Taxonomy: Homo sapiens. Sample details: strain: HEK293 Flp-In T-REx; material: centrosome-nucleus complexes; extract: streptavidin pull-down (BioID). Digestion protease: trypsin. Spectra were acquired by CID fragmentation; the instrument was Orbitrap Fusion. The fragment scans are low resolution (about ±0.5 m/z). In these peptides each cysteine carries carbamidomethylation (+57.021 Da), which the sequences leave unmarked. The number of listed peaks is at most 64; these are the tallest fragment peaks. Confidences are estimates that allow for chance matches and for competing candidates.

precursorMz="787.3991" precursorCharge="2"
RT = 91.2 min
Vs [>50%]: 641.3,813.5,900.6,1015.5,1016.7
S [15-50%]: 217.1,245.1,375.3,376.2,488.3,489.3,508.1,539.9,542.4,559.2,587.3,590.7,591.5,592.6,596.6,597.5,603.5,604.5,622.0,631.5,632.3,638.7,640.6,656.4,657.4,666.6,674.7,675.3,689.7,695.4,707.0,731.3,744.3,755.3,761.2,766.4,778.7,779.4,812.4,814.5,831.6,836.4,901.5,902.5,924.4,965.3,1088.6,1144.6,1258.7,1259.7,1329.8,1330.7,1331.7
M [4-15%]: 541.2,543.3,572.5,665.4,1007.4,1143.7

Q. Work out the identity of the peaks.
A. a2+ 217.1, b2+ 245.1, y3+ 375.3, y4+ 488.3, b5-H2O+ 541.2, b5+ 559.2, y10++ 572.5, y5+ 603.5, y12++ 665.4, b7-NH3+ 744.3, b7+ 761.2, prec-H2O++ 778.7, y7+ 813.5, y7+ iso1 814.5, y8+ 900.6, y8+ iso1 901.5, y9+ 1015.5, y9+ iso1 1016.7, y10+ 1143.7, y11+ 1258.7, y12+ 1329.8, y12+ iso1 1330.7

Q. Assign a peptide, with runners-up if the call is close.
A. LMADQDSPLDLTVR
Conf.: firm, 99%
Alternative assignments: n/a

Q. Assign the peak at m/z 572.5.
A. What appears at m/z 572.5 is y10++, namely the last 10 residues (QDSPLDLTVR), charge 2+.

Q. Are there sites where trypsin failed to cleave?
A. No site was missed.